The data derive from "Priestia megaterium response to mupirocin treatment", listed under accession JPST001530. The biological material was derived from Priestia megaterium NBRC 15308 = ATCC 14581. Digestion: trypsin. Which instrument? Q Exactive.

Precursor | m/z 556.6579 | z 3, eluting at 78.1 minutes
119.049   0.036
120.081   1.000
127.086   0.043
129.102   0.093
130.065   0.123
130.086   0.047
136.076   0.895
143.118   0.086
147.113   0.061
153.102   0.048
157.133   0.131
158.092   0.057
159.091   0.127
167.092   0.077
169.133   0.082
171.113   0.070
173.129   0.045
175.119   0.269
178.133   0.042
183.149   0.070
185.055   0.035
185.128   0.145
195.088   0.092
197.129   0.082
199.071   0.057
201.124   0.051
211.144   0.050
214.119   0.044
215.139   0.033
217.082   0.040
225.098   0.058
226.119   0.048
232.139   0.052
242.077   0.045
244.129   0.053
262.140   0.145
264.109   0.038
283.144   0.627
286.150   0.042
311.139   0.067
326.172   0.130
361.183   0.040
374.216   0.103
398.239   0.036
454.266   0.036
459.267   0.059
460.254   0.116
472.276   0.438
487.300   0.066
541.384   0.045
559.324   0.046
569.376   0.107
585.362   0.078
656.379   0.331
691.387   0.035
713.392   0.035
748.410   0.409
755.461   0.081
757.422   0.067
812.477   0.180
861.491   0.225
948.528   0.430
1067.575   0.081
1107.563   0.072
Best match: RLSLVWGVTPVVGER, high
Precursor mass error: -0.0 ppm | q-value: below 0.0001 | Species: Priestia megaterium | Neutral mass: 1666.952 Da
Peak labels: 127.086 b2-NH3^2; 158.092 y1-NH3; 159.091 W immonium; 175.119 y1; 286.150 y2-H2O; 361.183 y3; 460.254 y4; 541.384 a5; 559.324 y5; 569.376 b5; 656.379 y6; 691.387 y13-NH3^2; 755.461 b6; 757.422 y7; 812.477 b7
Another precursor seems to contribute: FYLTGHSLGGFLAQR, charge 3, m/z 556.29; its peaks: 311.139 b2; 374.216 y3; 487.300 y4; 748.410 y7; 861.491 y8; 948.528 y9